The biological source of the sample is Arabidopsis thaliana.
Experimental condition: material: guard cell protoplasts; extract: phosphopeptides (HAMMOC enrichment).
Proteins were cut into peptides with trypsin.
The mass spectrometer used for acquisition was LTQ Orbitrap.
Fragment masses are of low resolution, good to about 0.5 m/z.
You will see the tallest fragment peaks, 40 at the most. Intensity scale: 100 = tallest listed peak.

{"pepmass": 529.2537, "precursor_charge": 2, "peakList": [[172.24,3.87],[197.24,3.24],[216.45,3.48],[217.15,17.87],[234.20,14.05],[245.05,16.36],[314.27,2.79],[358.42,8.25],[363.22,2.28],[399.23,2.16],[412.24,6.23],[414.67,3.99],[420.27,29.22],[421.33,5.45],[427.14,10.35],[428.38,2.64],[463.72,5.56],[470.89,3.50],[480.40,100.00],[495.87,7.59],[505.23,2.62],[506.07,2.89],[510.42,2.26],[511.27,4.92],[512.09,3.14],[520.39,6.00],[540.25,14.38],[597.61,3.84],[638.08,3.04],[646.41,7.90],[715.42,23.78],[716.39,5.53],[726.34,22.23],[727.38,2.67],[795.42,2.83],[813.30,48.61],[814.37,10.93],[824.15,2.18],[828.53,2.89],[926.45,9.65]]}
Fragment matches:
m/z 480.40: precursor-98^2+
m/z 813.30: y7
m/z 420.27: y4
m/z 715.42: y7-98
m/z 726.34: b7-98
m/z 217.15: a2 or y2-17
m/z 245.05: b2
m/z 540.25: b5-98
m/z 234.20: y2
m/z 814.37: y7 isotope
m/z 427.14: b4-98
m/z 926.45: y8
m/z 358.42: y7-98^2+
m/z 646.41: y6
m/z 412.24: b3
m/z 520.39: precursor-18^2+
m/z 463.72: y8^2+
m/z 716.39: y7-98 isotope
m/z 421.33: y4 isotope
m/z 828.53: y8-98
m/z 795.42: y7-18
m/z 314.27: b3-98
m/z 727.38: b7-98 isotope
m/z 363.22: y3
Putative IDs:
1) MLS[+79.9663]LLGESK | 99%
Molecular formula: C42H77N10O17PS
Intensity explained: 87%
Bonds covered: 6 of 8
Measured neutral mass: 1056.493 Da
Residues whose order the peaks leave open: S8-K9